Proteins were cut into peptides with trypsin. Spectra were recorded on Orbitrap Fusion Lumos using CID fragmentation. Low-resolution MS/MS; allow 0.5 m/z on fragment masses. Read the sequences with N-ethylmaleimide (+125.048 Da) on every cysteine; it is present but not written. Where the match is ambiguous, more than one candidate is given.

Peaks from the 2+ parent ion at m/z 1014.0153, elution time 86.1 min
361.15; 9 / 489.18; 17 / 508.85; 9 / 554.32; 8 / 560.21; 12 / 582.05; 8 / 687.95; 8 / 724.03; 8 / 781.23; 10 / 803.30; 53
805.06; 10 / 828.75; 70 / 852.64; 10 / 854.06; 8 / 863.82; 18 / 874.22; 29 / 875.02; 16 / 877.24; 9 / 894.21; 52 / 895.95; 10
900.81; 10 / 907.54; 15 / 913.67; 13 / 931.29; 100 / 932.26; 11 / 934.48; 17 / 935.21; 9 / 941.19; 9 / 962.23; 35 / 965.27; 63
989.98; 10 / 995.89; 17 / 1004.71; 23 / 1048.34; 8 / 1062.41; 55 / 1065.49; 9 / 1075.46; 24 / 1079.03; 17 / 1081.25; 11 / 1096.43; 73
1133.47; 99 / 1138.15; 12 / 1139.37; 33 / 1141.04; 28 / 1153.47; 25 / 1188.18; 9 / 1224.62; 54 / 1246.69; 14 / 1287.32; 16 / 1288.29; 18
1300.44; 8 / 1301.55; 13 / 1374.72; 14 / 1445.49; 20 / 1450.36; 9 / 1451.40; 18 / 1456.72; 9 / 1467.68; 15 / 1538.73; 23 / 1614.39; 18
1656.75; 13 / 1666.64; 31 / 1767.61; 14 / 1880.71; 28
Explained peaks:
- y3, 361.15
- y4, 489.18
- y5, 560.21
- y7, 803.30
- y8, 874.22
- y9, 931.29
- y10, 1062.41
- y11, 1133.47
- y12, 1246.69
- y13, 1374.72
- y13^2+, 687.95
- y14, 1445.49
- b5, 582.05
- b7, 781.23
- b8, 894.21
- b9, 965.27
- b10, 1096.43
- b11, 1153.47
- b12, 1224.62
- b14, 1467.68
- b15, 1538.73
- b16, 1666.64
- b17, 1767.61
- b18, 1880.71
- b8-17, 877.24
- a5, 554.32
- p-18^2+, 1004.71
- y9 isotope, 932.26
Matches:
* GYVYVAQIAMGADQAQTLK - firm
PTMs: none | Explained intensity: 61% | Termini: one end was not made by the enzyme